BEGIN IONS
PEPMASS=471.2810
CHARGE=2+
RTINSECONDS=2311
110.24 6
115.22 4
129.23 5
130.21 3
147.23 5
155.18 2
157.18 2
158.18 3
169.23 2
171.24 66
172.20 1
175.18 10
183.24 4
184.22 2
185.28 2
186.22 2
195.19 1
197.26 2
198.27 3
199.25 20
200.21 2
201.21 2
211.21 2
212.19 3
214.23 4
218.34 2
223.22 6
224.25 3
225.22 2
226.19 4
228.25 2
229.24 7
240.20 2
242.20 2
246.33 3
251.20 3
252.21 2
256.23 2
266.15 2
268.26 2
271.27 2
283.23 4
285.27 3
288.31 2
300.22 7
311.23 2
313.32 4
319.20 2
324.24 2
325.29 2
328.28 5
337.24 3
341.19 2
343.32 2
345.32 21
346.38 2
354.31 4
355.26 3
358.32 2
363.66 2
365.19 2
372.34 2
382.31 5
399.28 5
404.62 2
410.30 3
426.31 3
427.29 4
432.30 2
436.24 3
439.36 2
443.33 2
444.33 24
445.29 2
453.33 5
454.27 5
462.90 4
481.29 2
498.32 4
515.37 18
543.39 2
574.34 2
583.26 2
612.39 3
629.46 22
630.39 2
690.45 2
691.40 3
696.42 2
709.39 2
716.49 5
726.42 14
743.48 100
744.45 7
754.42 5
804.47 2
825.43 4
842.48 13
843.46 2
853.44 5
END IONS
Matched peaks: 157.18 y1-H2O; 158.18 y1-NH3; 171.24 a2; 175.18 y1; 199.25 b2; 271.27 y2-NH3; 285.27 a3; 313.32 b3; 328.28 y3-NH3; 345.32 y3; 410.30 b4-NH3; 444.33 y4; 445.29 y4 isotope; 481.29 b5-NH3; 515.37 y5; 612.39 y6-NH3; 629.46 y6; 630.39 y6 isotope; 726.42 y7-NH3; 743.48 y7; 744.45 y7 isotope; 842.48 y8; 843.46 y8 isotope
Possible peptides:
- VVNNAVGIR [0.99]
Formula: C40H72N14O12
Calculated mass: 940.5454 Da
Mass error: +2.2 ppm
Explained intensity: 61%
Bond coverage: 7 of 8
Taxon: Salmonella phage
Measured neutral mass: 940.547 Da
Order not shown by the fragments: G7-I8

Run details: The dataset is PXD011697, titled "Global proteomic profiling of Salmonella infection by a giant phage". The sample derives from Salmonella phage SPN3US. Sample details: material: cells; medium: M9CA medium with glucose. The sample was digested using trypsin. Instrument of acquisition: Orbitrap Fusion Lumos. Fragment tolerance: 0.5 m/z.